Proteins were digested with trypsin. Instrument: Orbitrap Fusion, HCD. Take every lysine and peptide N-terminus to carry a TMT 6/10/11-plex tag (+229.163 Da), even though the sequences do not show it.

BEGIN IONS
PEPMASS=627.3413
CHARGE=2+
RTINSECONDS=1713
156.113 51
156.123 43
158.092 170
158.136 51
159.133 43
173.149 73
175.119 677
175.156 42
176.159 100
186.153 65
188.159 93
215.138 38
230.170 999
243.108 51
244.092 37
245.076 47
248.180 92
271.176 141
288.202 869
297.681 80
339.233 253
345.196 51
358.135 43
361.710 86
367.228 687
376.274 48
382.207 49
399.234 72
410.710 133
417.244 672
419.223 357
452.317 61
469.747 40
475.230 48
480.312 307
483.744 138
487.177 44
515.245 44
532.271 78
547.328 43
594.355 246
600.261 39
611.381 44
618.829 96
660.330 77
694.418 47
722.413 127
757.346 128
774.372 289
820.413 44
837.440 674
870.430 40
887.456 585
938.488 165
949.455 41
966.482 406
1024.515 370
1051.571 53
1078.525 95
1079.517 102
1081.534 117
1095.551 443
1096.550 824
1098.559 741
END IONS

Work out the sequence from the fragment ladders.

The precursor at m/z 627.3413, charge 2+, has a neutral mass of 1252.668 Da.

In the y series, reading runs from the C-terminus and begins at water plus a proton (19.018):
y1 175.119: +156.101 = R
y2 288.202: +113.083 = L/I
y3 417.244: +129.042 = E
y4 532.271: +115.027 = D
y5 660.330: +128.059 = Q
y6 774.372: +114.042 = N
y7 887.456: +113.084 = L/I
Beyond the last y ion, up to the whole peptide (MH+): 366.22 = H with the terminal +229.16

We read the b series from the N-terminus, starting from a proton (1.007):
b1 367.228: +366.221 = H with the terminal +229.16
b2 480.312: +113.084 = L/I
b3 594.355: +114.043 = N
b4 722.413: +128.058 = Q
b5 837.440: +115.027 = D
b6 966.482: +129.042 = E
MH+ - H2O - last b ion: 269.18 = a gap, perhaps L/I + R

Match: HLNQDELR, calculated mass 1252.673 Da. The mass differences alone cannot distinguish L from I.

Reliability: 99%
Interpreted peaks:
158.092 y1-NH3
175.119 y1
230.170 intact tag
243.108 internal NQ
244.092 internal QD
245.076 internal DE
271.176 y2-NH3
288.202 y2
339.233 a1
358.135 internal NQD
361.710 b4++
367.228 b1
399.234 y3-H2O
410.710 b5-NH3++
417.244 y3
419.223 b5++
452.317 a2
475.230 b6-NH3++
480.312 b2
483.744 b6++
487.177 internal NQDE
515.245 y4-NH3
532.271 y4
594.355 b3
618.829 prec-NH3++
660.330 y5
694.418 a4
722.413 b4
757.346 y6-NH3
774.372 y6
820.413 b5-NH3
837.440 b5
870.430 y7-NH3
887.456 y7
938.488 a6
949.455 b6-NH3
966.482 b6